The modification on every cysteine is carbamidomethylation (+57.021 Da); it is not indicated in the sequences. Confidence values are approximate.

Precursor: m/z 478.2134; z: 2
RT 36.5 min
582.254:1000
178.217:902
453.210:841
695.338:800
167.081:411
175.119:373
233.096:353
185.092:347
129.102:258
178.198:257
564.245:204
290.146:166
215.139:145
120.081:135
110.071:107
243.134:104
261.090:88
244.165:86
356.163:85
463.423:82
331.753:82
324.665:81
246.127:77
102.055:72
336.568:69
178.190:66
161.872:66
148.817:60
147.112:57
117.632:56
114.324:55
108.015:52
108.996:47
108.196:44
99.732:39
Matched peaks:
y1 175.119
y2 290.146
y3 453.210
y4 582.254
y5 695.338
b2 261.090
y4-H2O 564.245
b3-H2O 356.163
a1 102.055
a2 233.096
int(LE-CO) 215.139
int(LE) 243.134
ID: EMLEYDR
Reliability: high, 99%
Lower-ranked matches: nothing close
Modifications: none | Formula: C40H62N10O15S | Monoisotopic mass: 954.4117 Da | Share of listed intensity explained: 55% | Bonds covered: 5 of 6

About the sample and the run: Organism: Macaca mulatta. Recorded for this sample: material: depleted plasma; health: cortical injury of primary motor cortex; time: 14 days after injury (before second infusion). The enzyme used for digestion was trypsin. How were the spectra acquired? On Orbitrap Fusion Lumos, using HCD.